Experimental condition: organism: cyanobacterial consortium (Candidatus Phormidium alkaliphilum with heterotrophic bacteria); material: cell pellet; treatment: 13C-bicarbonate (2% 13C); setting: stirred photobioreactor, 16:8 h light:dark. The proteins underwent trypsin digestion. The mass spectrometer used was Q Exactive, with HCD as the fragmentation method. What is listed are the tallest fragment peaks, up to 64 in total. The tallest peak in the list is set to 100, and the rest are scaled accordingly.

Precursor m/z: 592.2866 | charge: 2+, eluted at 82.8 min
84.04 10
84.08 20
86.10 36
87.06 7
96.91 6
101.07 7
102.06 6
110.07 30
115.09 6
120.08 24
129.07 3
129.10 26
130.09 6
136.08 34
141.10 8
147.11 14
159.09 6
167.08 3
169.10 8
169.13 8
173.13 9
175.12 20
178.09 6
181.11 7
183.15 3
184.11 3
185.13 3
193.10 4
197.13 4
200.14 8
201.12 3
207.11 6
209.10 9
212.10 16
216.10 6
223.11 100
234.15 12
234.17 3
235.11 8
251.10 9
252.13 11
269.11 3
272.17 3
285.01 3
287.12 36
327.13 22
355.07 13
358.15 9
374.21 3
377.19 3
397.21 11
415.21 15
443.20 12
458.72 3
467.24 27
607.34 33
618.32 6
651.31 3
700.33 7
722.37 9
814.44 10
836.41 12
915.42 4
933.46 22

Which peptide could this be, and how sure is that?
  SYPNDPLYSK [99%]

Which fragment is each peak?
imm(K-NH3) (84.08), imm(L/I) (86.10), imm(N) (87.06), y1-H2O (129.10), y1-NH3 (130.09), imm(Y) (136.08), y1 (147.11), int. PN-CO (184.11), int. PN (212.10), a2 (223.11), y2 (234.15), b2 (251.10), int. PND (327.13), int. PLY (374.21), y3 (397.21), y8-NH3(2+) (458.72), y8(2+) (467.24), y5 (607.34), int. PNDPLY (700.33), y6 (722.37), y7 (836.41), y8 (933.46)

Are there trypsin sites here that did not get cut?
Missed sites: 0.